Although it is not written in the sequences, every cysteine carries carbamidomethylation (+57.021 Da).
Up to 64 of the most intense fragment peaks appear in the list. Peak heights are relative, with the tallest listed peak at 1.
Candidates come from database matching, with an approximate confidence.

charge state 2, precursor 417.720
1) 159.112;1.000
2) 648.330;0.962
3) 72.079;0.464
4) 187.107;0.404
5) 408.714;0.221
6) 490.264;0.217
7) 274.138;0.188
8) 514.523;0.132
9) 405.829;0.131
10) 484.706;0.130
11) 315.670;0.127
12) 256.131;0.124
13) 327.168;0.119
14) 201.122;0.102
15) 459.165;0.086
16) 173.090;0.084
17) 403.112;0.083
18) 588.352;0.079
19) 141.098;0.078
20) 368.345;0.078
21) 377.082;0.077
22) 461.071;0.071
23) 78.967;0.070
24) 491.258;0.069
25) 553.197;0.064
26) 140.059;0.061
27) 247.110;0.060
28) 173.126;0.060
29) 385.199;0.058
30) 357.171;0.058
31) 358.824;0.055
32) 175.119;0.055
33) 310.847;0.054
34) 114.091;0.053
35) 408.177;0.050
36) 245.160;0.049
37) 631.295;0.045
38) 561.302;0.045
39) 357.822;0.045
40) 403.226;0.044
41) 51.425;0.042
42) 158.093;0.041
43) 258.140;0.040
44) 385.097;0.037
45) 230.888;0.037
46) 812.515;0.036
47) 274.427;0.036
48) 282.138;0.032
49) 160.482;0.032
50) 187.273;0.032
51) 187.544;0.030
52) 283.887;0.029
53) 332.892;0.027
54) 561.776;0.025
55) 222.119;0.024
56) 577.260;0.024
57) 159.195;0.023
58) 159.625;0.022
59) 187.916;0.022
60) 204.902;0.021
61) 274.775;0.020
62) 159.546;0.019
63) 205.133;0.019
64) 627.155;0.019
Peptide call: SVSASLDR (confidence 99%)
Formula: C33H59N11O14
Matched intensity: 61%
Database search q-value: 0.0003
Taxon: Haloferax mediterranei
Measured neutral mass: 833.425 Da
Order taken from the database: S1-V2, L6-D7
Fragment matches: [(175.119, "y1+"), (403.226, "y3+"), (490.264, "y4+"), (561.302, "y5+"), (648.330, "y6+"), (187.107, "b2+"), (274.138, "b3+"), (158.093, "y1-NH3+"), (631.295, "y6-NH3+"), (256.131, "b3-H2O+"), (327.168, "b4-H2O+"), (159.112, "a2+"), (408.714, "precursor-H2O++"), (201.122, "int(SL)"), (72.079, "Imm-V")]

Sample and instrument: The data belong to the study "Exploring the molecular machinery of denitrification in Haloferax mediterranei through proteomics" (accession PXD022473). The sample was taken from Haloferax mediterranei ATCC 33500. Sample details: strain: R-4 (ATCC 33500); material: membrane fraction (detergent micelles); genotype: wild type; treatment: anaerobic with 50 mM nitrate (denitrifying); time: 6 days anaerobic incubation; medium: 20% salt water with 0.5% yeast extract; extract: Triton X-100 solubilised membrane proteins; method: reversed-phase peptide LC, positive ESI QTOF, Auto MS/MS. The digestion used trypsin. Fragmented using CID.